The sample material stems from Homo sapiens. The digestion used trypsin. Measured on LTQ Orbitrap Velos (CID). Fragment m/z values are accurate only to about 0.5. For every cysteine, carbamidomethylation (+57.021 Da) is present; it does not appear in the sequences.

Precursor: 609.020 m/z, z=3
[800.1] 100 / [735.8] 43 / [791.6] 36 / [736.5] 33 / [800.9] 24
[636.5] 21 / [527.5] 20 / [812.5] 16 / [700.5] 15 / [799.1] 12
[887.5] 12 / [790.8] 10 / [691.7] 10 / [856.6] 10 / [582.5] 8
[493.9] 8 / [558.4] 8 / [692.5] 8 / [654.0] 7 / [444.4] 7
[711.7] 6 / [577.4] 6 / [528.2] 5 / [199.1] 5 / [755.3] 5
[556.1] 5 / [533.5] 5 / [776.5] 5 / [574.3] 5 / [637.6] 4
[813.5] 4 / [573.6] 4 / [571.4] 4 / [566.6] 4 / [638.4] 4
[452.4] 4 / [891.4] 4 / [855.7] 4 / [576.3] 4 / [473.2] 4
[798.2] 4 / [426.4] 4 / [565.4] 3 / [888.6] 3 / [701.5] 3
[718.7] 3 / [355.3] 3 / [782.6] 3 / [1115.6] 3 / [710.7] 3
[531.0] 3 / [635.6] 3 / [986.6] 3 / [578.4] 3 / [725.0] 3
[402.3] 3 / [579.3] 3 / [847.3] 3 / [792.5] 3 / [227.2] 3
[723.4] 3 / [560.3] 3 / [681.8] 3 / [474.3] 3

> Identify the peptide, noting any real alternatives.
#1 LLQAQGVEVPSK[+8.0142]DSLPK[+8.0142] 99%

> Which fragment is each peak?
199.1 -> a2; 227.2 -> b2; 355.3 -> b3; 426.4 -> b4; 444.4 -> y8(2+); 452.4 -> y4; 493.9 -> y9(2+); 558.4 -> y10(2+); 636.5 -> y12(2+); 691.7 -> y13-18(2+); 700.5 -> y13(2+); 735.8 -> y14(2+); 790.8 -> y7 or y15-18(2+); 800.1 -> y15(2+); 856.6 -> y16(2+); 887.5 -> y8; 888.6 -> y8 13C; 986.6 -> y9; 1115.6 -> y10

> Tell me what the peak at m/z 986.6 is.
The m/z 986.6 peak is y9, meaning the last 9 residues (VPSKDSLPK), charge 1+.

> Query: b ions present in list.
b2, b3 and b4.

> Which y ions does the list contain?
y4, y8, y9, y10, y12, y13, y14, y15 and y16.